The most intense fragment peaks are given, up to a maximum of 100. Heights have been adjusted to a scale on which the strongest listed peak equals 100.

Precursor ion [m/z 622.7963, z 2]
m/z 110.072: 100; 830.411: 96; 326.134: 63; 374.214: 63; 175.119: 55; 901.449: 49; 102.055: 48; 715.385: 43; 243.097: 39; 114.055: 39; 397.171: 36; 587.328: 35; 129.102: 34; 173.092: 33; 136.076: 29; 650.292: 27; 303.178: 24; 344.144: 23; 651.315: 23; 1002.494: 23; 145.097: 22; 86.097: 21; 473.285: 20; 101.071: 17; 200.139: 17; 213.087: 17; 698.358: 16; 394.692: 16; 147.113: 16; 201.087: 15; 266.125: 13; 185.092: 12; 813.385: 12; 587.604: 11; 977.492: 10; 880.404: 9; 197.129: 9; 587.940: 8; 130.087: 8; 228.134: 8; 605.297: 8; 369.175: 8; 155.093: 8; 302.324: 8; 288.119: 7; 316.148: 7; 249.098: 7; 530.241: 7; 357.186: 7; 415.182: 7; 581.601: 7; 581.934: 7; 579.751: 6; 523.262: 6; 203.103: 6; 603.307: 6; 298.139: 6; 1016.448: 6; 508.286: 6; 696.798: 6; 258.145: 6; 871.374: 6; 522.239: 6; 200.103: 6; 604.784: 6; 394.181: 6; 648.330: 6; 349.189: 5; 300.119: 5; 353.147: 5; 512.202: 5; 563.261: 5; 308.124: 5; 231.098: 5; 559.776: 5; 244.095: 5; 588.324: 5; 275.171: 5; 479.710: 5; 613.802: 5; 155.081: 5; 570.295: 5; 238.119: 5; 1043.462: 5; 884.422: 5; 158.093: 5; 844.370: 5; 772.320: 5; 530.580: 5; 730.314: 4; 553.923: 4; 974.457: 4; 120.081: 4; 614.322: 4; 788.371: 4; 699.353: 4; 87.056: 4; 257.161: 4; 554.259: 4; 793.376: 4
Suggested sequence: [Acetyl]-AETADQNVAQR
Posterior probability: 0.99
Other possibilities: none close
Molecular formula: C49H81N17O21 | Theoretical neutral mass: 1243.5793 Da | Mass error: -1.0 ppm | Intensity explained: 57% | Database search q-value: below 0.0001 | Observed mass: 1243.578 Da | Order taken from the database: none
Peak labels:
87.056  imm N
101.071  imm Q
102.055  imm E
114.055  b1
145.097  internal TA-CO
155.081  internal TA-H2O
158.093  y1-NH3
173.092  internal TA
175.119  y1
200.103  internal AQ
203.103  internal ET-CO
213.087  internal ET-H2O
231.098  internal ET
243.097  b2
288.119  internal TAD
303.178  y2
316.148  a3
326.134  b3-H2O
344.144  b3
357.186  y3-NH3
374.214  y3
397.171  b4-H2O
415.182  b4
473.285  y4
512.202  b5-H2O
570.295  y5-NH3
587.328  y5
698.358  y6-NH3
715.385  y6
813.385  y7-NH3
830.411  y7
871.374  b8
884.422  y8-NH3
901.449  y8
1002.494  y9

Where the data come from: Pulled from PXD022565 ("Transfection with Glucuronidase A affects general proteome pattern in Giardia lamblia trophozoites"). The biological material was derived from Giardia duodenalis assemblage B. Sample conditions: strain: WBC6; material: trophozoites; genotype: wild type (untransfected); medium: modified TYI-S-33. The digestion used trypsin. Fragmentation by HCD; spectra measured on Q Exactive HF.